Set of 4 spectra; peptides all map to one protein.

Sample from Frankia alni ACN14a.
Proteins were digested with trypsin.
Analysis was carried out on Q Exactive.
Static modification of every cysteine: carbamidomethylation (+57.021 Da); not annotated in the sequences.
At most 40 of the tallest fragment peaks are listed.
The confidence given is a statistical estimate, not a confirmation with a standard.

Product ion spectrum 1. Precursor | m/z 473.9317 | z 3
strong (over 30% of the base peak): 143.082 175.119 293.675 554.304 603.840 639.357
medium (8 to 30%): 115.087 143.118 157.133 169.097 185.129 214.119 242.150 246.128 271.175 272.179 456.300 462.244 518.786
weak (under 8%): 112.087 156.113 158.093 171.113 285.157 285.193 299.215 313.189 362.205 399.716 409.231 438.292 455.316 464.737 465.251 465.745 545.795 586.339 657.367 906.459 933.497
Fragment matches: 175.119 [y1]; 409.231 [y3]; 362.205 [y6^2]; 462.244 [y8^2]; 518.786 [y9^2]; 554.304 [y10^2]; 603.840 [y11^2]; 639.357 [y12^2]; 143.082 [b2]; 214.119 [b3]; 313.189 [b4]; 158.093 [y1-17]; 906.459 [y8-17]; 115.087 [a2]; 285.193 [a4]; 143.118 [int(AV-28)]; 157.133 [int(AL-28)]; 171.113 [int(AV)]; 185.129 [int(AL)]; 242.150 [int(AAV)]; 112.087 [R-17 immonium]
Leading candidate: AAAVALAETGRPHR (prob. 0.99)

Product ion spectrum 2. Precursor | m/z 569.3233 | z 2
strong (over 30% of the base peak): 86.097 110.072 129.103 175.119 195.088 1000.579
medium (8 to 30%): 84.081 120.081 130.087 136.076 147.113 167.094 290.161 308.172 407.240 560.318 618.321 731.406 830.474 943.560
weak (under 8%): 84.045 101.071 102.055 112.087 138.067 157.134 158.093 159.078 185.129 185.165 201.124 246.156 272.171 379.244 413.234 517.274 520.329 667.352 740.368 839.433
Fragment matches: 175.119 [y1]; 517.274 [y5]; 618.321 [y6]; 731.406 [y7]; 830.474 [y8]; 943.560 [y9]; 1000.579 [y10]; 195.088 [b2]; 308.172 [b3]; 407.240 [b4]; 520.329 [b5]; 158.093 [y1-17]; 290.161 [b3-18]; 167.094 [a2]; 379.244 [a4]; 560.318 [parent-18^2]; 159.078 [int(TG)]; 86.097 [L/I immonium]; 110.072 [H immonium]; 112.087 [R-17 immonium]
Leading candidate: HGLVLTGLGDR (prob. 0.99)

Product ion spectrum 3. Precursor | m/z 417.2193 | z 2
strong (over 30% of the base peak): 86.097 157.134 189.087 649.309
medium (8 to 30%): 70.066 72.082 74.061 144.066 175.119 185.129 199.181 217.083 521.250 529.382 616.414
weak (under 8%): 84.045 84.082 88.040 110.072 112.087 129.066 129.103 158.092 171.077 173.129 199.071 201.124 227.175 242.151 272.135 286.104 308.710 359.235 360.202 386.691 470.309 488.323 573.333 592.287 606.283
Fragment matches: 175.119 [y1]; 521.250 [y4]; 592.287 [y5]; 649.309 [y6]; 185.129 [b2]; 242.151 [b3]; 158.092 [y1-17]; 272.135 [y2-17]; 157.134 [a2]; 129.066 [int(GA)]; 74.061 [T immonium]; 86.097 [L/I immonium]; 112.087 [R-17 immonium]
Leading candidate: AIGATMNR (prob. 0.99)

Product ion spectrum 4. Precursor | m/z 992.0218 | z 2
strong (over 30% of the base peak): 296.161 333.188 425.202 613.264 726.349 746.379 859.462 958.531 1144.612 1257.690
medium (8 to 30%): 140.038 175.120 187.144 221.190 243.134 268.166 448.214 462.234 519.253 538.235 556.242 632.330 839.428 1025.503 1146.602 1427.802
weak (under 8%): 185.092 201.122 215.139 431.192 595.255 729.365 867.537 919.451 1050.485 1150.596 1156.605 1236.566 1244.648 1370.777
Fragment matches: 175.120 [y1]; 333.188 [y3]; 448.214 [y4]; 519.253 [y5]; 632.330 [y6]; 746.379 [y7]; 859.462 [y8]; 958.531 [y9]; 1144.612 [y10]; 1257.690 [y11]; 1370.777 [y12]; 1427.802 [y13]; 296.161 [b3]; 425.202 [b4]; 556.242 [b5]; 613.264 [b6]; 726.349 [b7]; 839.428 [b8]; 1025.503 [b9]; 431.192 [y4-17]; 538.235 [b5-18]; 595.255 [b6-18]; 268.166 [a3]; 215.139 [int(IE-28)]; 243.134 [int(IE)]
Leading candidate: (pyro)-QAIEMGLLWVLNLADGTR (prob. 0.99)

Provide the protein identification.
Polysaccharide biosynthesis protein with aminopeptidase-like domain (FRAAL6242, Q0RCG0).

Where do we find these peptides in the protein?
HGLVLTGLGDR (280-290), AAAVALAETGRPHR (308-321), AIGATMNR (412-419), QAIEMGLLWVLNLADGTR (420-437).

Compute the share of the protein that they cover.
Coverage 11% (51/479 residues).